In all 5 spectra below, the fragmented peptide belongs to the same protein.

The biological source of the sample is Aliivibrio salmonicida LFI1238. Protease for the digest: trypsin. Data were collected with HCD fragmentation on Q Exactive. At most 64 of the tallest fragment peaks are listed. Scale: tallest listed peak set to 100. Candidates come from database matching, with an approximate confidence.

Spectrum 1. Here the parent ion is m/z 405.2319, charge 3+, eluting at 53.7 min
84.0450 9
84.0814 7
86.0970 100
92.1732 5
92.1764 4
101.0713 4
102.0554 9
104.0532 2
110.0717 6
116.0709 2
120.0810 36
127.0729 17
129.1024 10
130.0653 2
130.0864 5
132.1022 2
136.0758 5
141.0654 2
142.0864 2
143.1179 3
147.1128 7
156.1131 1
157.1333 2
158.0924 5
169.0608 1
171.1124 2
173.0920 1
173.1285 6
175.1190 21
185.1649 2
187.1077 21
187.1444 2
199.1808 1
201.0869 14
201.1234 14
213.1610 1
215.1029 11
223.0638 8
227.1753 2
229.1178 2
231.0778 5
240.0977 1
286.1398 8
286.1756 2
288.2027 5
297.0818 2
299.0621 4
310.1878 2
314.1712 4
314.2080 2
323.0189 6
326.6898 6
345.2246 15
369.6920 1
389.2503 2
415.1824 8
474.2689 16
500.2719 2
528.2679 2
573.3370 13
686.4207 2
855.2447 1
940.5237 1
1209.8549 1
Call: DVAEILVEGLR 0.99
Identified fragments: [(84.0450, "imm E-H2O"), (86.0970, "imm L/I"), (102.0554, "imm E"), (143.1179, "internal VA-CO"), (158.0924, "y1-NH3"), (171.1124, "internal VA"), (173.0920, "internal AE-CO"), (175.1190, "y1"), (185.1649, "internal LV-CO"), (187.1077, "a2"), (199.1808, "internal IL-CO"), (201.0869, "internal AE"), (201.1234, "internal VE-CO"), (213.1610, "internal LV"), (215.1029, "b2"), (227.1753, "internal IL"), (229.1178, "internal VE"), (286.1398, "b3"), (288.2027, "y2"), (310.1878, "y8+++"), (314.1712, "internal AEI"), (345.2246, "y3"), (415.1824, "b4"), (474.2689, "y4"), (500.2719, "a5"), (528.2679, "b5"), (573.3370, "y5"), (686.4207, "y6")]

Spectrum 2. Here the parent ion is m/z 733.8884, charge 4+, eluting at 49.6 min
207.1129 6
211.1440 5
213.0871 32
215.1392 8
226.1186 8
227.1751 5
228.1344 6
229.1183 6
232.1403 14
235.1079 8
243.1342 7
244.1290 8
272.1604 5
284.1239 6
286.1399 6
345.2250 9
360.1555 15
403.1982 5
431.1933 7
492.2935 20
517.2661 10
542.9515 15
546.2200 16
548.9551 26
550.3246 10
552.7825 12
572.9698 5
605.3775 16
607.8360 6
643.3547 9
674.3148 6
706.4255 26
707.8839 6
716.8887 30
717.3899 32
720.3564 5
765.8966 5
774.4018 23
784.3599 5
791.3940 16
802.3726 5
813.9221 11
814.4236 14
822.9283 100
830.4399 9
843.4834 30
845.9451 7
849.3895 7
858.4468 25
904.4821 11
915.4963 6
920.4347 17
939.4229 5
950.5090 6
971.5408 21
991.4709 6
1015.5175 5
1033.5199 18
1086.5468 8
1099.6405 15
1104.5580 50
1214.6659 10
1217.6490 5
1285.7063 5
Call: ALSFDKEIEALAPDFADKQHTLFLGR 0.99
Identified fragments: [(207.1129, "internal SF-CO"), (213.0871, "internal PD"), (215.1392, "internal TL"), (232.1403, "y2"), (235.1079, "internal SF"), (243.1342, "internal EI"), (244.1290, "internal DK"), (272.1604, "b3"), (284.1239, "internal APD"), (345.2250, "y3"), (360.1555, "internal PDF"), (431.1933, "internal APDF"), (492.2935, "y4"), (517.2661, "b9++"), (546.2200, "internal PDFAD"), (548.9551, "y14+++"), (550.3246, "y9++"), (552.7825, "b10++"), (605.3775, "y5"), (607.8360, "y10++"), (643.3547, "y11++"), (674.3148, "internal PDFADK"), (706.4255, "y6"), (707.8839, "y12-H2O++"), (716.8887, "y12++"), (717.3899, "y12++ 13C"), (765.8966, "y13-NH3++"), (774.4018, "y13++"), (791.3940, "b7"), (813.9221, "y14-H2O++"), (814.4236, "b22+++"), (822.9283, "y14++"), (843.4834, "y7"), (858.4468, "y15++"), (904.4821, "b8"), (950.5090, "y17++"), (971.5408, "y8"), (1015.5175, "b9-H2O"), (1033.5199, "b9"), (1086.5468, "b10-H2O"), (1099.6405, "y9"), (1104.5580, "b10"), (1214.6659, "y10"), (1217.6490, "b11"), (1285.7063, "y11")]

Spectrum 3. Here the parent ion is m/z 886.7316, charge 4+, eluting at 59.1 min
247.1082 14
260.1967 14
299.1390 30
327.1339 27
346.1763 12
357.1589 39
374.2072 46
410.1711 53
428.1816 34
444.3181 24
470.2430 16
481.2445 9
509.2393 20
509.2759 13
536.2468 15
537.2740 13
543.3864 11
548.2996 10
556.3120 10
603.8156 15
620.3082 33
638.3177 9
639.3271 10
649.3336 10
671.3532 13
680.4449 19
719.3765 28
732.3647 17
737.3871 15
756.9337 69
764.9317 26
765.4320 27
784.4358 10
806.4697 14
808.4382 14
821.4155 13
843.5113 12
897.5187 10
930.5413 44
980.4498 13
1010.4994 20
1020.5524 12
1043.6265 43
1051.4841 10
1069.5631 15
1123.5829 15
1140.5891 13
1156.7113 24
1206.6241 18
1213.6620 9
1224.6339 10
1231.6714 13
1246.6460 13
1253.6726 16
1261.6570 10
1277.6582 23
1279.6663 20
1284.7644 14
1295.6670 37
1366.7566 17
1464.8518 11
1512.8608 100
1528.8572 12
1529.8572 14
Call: IITM[Oxidation]PHVSDITAPIYYTVPMQLLSYHVALIK 0.99
Identified fragments: [(260.1967, "y2"), (299.1390, "internal YY-CO"), (327.1339, "internal YY"), (357.1589, "internal PMQ"), (374.2072, "internal PIY"), (410.1711, "internal YYT-H2O"), (428.1816, "internal YYT"), (444.3181, "y4"), (470.2430, "internal PMQL"), (536.2468, "internal PHVSD"), (537.2740, "internal PIYY"), (543.3864, "y5"), (603.8156, "b11-H2O++"), (638.3177, "internal PIYYT"), (639.3271, "b12-H2O++"), (649.3336, "internal PHVSDI"), (680.4449, "y6"), (737.3871, "internal PIYYTV"), (756.9337, "y13++"), (806.4697, "y14++"), (808.4382, "b7"), (843.5113, "y7"), (930.5413, "y8"), (1010.4994, "b9"), (1043.6265, "y9"), (1123.5829, "b10"), (1156.7113, "y10"), (1206.6241, "b11-H2O"), (1224.6339, "b11"), (1231.6714, "b12-CH4SO"), (1277.6582, "b12-H2O"), (1284.7644, "y11"), (1295.6670, "b12"), (1512.8608, "y13")]

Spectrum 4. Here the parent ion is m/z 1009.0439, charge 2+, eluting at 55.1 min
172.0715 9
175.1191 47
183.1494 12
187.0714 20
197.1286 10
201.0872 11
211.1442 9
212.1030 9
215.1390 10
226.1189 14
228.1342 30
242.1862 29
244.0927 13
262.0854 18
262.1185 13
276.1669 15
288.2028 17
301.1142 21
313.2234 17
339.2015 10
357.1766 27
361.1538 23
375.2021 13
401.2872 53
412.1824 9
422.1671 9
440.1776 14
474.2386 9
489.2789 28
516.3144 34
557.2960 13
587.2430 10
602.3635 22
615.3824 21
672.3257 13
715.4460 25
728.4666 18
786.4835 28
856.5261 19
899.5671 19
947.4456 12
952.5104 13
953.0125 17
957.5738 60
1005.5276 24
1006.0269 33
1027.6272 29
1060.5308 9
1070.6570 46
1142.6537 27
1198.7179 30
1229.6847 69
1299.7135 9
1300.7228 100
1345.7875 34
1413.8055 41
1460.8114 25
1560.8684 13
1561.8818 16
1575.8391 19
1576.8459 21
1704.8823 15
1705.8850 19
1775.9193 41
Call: GVGENFLASDQLALLNVTR 0.99
Identified fragments: [(175.1191, "y1"), (276.1669, "y2"), (301.1142, "internal GEN"), (357.1766, "internal DQL"), (375.2021, "internal NFL"), (440.1776, "b5-NH3"), (489.2789, "y4"), (587.2430, "b6-NH3"), (602.3635, "y5"), (715.4460, "y6"), (786.4835, "y7"), (899.5671, "y8"), (1027.6272, "y9"), (1142.6537, "y10"), (1229.6847, "y11"), (1300.7228, "y12"), (1413.8055, "y13"), (1560.8684, "y14"), (1561.8818, "y14 13C")]
Further peaks fit a co-eluting peptide: IKAEDDFQLTQLVDILR (2+), giving b2 242.1862, y2 288.2028, b3 313.2234, y3 401.2872, y4 516.3144, b5 557.2960, y5 615.3824, y6 728.4666, y7 856.5261, b8 947.4456, y8 957.5738, b9 1060.5308, y9 1070.6570, y10 1198.7179, y11 1345.7875, y12 1460.8114, y13 1575.8391, y14 1704.8823, y15 1775.9193

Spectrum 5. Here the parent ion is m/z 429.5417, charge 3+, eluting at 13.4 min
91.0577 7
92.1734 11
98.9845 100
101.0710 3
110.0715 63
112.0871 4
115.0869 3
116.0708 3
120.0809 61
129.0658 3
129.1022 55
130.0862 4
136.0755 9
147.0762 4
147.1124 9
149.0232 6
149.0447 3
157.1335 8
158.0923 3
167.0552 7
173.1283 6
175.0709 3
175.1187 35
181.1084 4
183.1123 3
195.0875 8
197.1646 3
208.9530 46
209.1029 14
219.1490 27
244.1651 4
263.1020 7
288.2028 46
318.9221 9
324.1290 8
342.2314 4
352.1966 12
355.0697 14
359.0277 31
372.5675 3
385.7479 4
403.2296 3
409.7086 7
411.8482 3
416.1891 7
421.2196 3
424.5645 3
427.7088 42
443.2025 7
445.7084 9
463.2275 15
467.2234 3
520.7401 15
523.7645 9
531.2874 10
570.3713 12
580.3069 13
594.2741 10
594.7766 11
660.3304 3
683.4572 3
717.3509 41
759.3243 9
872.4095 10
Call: VFDAHGEQVER 0.99
Identified fragments: [(101.0710, "imm Q"), (110.0715, "imm H"), (112.0871, "imm R-NH3"), (120.0809, "imm F"), (158.0923, "y1-NH3"), (175.1187, "y1"), (219.1490, "a2"), (324.1290, "internal DAH"), (403.2296, "y3"), (427.7088, "y7++"), (463.2275, "y8++"), (520.7401, "y9++"), (531.2874, "y4"), (594.2741, "y10++"), (594.7766, "y10++ 13C"), (660.3304, "y5"), (717.3509, "y6")]

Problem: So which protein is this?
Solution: Glutamine--fructose-6-phosphate aminotransferase [isomerizing] (glmS, B6EN88).

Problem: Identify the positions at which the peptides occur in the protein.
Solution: DVAEILVEGLR (12-22), GVGENFLASDQLALLNVTR (184-202), VFDAHGEQVER (222-232), ALSFDKEIEALAPDFADKQHTLFLGR (449-474), IITMPHVSDITAPIYYTVPMQLLSYHVALIK (563-593).

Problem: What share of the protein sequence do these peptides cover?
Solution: 98 of the 610 residues, or 16%.